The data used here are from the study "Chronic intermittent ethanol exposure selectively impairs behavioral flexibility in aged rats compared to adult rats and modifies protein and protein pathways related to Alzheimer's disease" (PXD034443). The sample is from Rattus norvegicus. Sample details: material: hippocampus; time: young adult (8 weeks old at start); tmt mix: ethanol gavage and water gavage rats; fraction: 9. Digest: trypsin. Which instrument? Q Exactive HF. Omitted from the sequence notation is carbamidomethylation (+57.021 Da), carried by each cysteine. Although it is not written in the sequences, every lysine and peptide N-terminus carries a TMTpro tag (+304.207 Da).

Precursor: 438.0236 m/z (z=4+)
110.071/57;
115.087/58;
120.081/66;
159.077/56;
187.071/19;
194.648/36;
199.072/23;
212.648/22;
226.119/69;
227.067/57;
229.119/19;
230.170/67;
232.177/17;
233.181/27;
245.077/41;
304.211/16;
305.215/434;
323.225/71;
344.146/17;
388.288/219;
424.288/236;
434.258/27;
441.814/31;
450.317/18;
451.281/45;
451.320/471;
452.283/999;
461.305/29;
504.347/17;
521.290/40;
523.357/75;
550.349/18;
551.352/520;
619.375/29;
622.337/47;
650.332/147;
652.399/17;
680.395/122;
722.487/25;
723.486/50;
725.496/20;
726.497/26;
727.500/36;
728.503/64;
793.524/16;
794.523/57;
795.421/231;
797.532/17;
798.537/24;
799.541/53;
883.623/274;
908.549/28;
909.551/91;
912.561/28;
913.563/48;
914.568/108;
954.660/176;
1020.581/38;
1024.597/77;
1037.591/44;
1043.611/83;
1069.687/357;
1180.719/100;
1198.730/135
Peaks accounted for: 451.320 is y1+ +K; 883.623 is y2+ +K; 954.660 is y3+ +A; 1069.687 is y4+ +D; 1198.730 is y5+ +E; 452.283 is b1+ +F; 551.352 is b2+ +V; 680.395 is b3+ +E; 795.421 is b4+ +D; 1180.719 is y5-H2O+; 424.288 is a1+; 523.357 is a2+; 652.399 is a3+; 159.077 is int DA-CO; 187.071 is int DA; 227.067 is int ED-H2O; 229.119 is int VE; 245.077 is int ED; 344.146 is int VED; 504.347 is int AK; 619.375 is int DAK; 120.081 is imm. F; 305.215 is intact tag
What it could be:
#1 FVEDAKK - 99%
Modified residues: only the fixed ones; Monoisotopic mass: 1748.0654 Da; Precursor error: -0.1 ppm; Share of listed intensity explained: 69%; From protein: Carbonyl reductase (NADPH) (O08559); Organism: Rattus norvegicus; Neutral mass: 1748.065 Da; Residues the ladder does not order: none